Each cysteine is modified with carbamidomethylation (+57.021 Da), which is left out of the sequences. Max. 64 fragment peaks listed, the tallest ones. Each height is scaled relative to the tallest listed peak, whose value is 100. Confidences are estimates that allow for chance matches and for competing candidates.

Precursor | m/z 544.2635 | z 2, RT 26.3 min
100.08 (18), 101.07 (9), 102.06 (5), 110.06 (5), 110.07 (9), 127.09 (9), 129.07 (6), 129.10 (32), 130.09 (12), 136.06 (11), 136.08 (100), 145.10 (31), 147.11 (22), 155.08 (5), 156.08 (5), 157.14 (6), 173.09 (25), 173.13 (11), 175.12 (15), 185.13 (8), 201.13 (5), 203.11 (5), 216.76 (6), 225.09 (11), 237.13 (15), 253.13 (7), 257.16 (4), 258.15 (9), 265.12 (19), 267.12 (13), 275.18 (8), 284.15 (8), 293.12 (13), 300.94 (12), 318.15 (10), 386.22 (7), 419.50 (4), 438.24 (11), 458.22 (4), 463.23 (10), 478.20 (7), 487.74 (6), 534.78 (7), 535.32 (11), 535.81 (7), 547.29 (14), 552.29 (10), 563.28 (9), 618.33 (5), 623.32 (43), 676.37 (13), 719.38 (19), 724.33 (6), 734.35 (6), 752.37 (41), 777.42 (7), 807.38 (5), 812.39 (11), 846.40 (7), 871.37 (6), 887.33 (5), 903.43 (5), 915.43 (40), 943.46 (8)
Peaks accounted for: 147.11 [y1+], 275.18 [y2+], 438.24 [y3+], 552.29 [y4+], 623.32 [y5+], 752.37 [y6+], 915.43 [y7+], 458.22 [y7++], 173.09 [b2+], 129.10 [y1-H2O+], 130.09 [y1-NH3+], 257.16 [y2-H2O+], 258.15 [y2-NH3+], 155.08 [b2-H2O+], 318.15 [b3-H2O+], 145.10 [a2+], 237.13 [internal-TY-CO], 265.12 [internal-TY], 293.12 [internal-YE], 478.20 [internal-YEAN], 101.07 [imm. Q], 102.06 [imm. E], 136.08 [imm. Y]
Ranked matches:
* ATYEANYQK 0.99
Modifications: none
Monoisotopic mass: 1086.4982 Da
Mass error: +13.1 ppm
Matched intensity: 58%
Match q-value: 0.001
Neutral mass: 1086.512 Da

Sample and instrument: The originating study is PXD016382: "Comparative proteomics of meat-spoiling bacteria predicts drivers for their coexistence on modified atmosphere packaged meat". Proteins were proteolysed with trypsin. Setup: Q Exactive HF-X, HCD.